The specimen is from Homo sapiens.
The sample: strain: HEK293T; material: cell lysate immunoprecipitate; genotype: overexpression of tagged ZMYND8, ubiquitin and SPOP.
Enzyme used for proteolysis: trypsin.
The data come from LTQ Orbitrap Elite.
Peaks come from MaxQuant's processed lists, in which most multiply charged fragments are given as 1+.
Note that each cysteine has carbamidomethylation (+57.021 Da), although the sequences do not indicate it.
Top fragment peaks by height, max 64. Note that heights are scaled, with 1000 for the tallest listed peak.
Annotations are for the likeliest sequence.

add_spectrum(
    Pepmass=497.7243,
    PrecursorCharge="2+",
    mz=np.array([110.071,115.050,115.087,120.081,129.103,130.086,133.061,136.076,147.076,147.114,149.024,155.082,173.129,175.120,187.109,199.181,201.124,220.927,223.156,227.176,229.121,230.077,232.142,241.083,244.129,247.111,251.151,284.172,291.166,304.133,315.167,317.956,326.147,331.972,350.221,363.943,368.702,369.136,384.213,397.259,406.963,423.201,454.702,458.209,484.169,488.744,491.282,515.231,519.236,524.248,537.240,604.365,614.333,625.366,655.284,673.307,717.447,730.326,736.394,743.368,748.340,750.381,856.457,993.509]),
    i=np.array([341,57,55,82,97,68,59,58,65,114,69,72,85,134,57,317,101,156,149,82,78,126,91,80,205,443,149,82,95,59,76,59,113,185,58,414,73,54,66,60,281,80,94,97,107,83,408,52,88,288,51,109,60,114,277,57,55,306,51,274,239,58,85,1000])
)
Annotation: 247.111 = y2 +PM; 304.133 = y3 +G; 458.209 = y5 +PG; 515.231 = y6 +G; 115.050 = b2 +GG; 326.147 = b5 +PGG; 423.201 = b6 +P; 537.240 = b8 +GG; 748.340 = b11 +PGG; 519.236 = b8-H2O; 673.307 = b10-H2O; 730.326 = b11-H2O
Potential peptides:
1) GGPGGPGGPGGPM - secure, 99%
Modified residues: none; Formula: C41H63N13O14S; Mass error: +0.2 ppm; Explained intensity: 18%; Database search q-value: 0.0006; Source protein: RNA-binding protein EWS (EWSR1, Q01844); Position in protein: 472-484; Taxon: Homo sapiens; Measured neutral mass: 993.434 Da; Residues whose order the peaks leave open: P3-G5, P9-G10, P12-M13